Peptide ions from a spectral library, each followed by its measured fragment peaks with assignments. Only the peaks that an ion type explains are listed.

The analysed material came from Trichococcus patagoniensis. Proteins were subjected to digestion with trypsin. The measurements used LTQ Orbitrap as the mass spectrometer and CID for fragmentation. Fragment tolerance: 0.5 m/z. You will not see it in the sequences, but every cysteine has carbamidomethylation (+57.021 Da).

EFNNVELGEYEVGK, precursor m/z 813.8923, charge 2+
> [487.77:0.06] "b4-NH3"
> [586.04:0.31] "b5-H2O"
> [595.29:0.10] "y5"
> [675.52:0.10] "y12^2+"
> [749.14:0.07] "y13^2+"
> [781.24:0.63] "y7"
> [829.14:0.12] "b7-NH3"
> [894.08:0.31] "y8"
> [1005.08:0.09] "y9-H2O"
> [1023.41:1.00] "y9"
> [1122.18:0.17] "y10"
> [1236.23:0.10] "y11"
> [1324.44:0.05] "b11"
> [1350.41:0.09] "y12"
> [1480.24:0.07] "b13"
Confidence: 99%

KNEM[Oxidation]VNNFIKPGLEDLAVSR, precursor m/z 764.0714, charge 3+
> [528.90:0.20] "y10^2+"
> [545.37:0.12] "y5"
> [593.05:0.26] "y11^2+"
> [846.16:0.20] "b7"
> [873.59:0.24] "b15^2+"
> [959.30:0.06] "y9"
> [960.40:0.24] "y17^2+"
> [993.30:0.29] "b8"
> [1014.97:0.06] "b18^2+"
> [1024.55:0.13] "y18^2+"
> [1049.86:0.18] "b19-NH3^2+ or b19-H2O^2+"
> [1056.42:1.00] "y10"
> [1057.43:0.43] "y10 13C"
> [1072.47:0.09] "y19-H2O^2+"
> [1081.66:0.50] "y19^2+"
> [1089.39:0.17] "b9-NH3"
> [1090.49:0.09] "b9-NH3 13C"
> [1106.29:0.50] "b9"
> [1107.33:0.40] "b9 13C"
> [1184.55:0.09] "y11"
Confidence: 99%